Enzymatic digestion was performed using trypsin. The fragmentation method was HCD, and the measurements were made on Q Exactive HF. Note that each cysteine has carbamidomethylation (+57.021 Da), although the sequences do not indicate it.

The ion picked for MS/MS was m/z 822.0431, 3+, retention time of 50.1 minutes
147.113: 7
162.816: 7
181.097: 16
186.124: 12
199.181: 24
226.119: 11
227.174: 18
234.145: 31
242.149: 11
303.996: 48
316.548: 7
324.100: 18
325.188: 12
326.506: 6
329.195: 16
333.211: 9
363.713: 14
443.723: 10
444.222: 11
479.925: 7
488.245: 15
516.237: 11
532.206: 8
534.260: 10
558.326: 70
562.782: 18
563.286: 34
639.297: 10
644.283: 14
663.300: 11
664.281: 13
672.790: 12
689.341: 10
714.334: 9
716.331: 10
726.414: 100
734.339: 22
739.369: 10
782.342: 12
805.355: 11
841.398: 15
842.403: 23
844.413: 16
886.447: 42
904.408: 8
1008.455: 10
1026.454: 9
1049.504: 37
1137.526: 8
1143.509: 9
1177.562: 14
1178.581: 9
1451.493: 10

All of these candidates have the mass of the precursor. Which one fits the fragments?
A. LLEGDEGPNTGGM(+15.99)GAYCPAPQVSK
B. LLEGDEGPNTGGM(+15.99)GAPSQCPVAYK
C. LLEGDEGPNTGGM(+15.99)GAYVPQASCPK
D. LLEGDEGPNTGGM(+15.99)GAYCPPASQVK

Choose A, LLEGDEGPNTGGM(+15.99)GAYCPAPQVSK. Looking at matched b and y ions, we get 14 for A, 7 for B, 9 for C and 11 for D.

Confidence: near certain
Peak assignments:
ion	m/z
y1	147.113
y2	234.145
y3	333.211
y5	558.326
y7	726.414
y7(2+)	363.713
y8	886.447
y8(2+)	443.723
y9	1049.504
y11	1177.562
y18(2+)	904.408
b2	227.174
b7	714.334
b10	1026.454
b6-H2O	639.297
b10-H2O	1008.455
a2	199.181
int. PQ	226.119
int. YC	324.100
int. PQV	325.188